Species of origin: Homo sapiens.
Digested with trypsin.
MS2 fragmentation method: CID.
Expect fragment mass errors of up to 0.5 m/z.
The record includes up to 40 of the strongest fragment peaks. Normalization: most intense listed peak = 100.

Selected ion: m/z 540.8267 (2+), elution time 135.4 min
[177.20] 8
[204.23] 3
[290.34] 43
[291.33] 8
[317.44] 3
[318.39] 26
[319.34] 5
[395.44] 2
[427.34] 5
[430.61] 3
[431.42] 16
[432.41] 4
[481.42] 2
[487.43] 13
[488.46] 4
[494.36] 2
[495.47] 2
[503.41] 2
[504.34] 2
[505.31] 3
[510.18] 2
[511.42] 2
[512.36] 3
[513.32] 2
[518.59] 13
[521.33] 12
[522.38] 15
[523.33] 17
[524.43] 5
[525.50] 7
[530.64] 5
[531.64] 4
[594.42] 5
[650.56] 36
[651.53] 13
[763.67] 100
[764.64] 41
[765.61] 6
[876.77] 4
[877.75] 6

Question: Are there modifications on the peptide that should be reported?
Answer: Yes; carbamidomethylation on the N-terminus.

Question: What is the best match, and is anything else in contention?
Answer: [Carbamidomethyl]-FLLYGLLGK (highly likely)

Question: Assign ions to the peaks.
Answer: y2 204.23, y3 317.44, y5 487.43, y6 650.56, y7 763.67, y8 876.77, b2 318.39, b3 431.42, b4 594.42, b5 651.53, b7 877.75, a1 177.20, a2 290.34, b3 isotope 432.41, y5 isotope 488.46

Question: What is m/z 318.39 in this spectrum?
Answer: m/z 318.39 = b2; the first 2 residues (FL), charge 1+.

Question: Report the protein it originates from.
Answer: Tenascin-X (TNXB, P22105), residues 1739 to 1747.

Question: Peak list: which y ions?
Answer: y2, y3, y5, y6, y7 and y8.

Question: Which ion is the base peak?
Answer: It is y7 at m/z 763.67: the last 7 residues (LYGLLGK), charge 1+.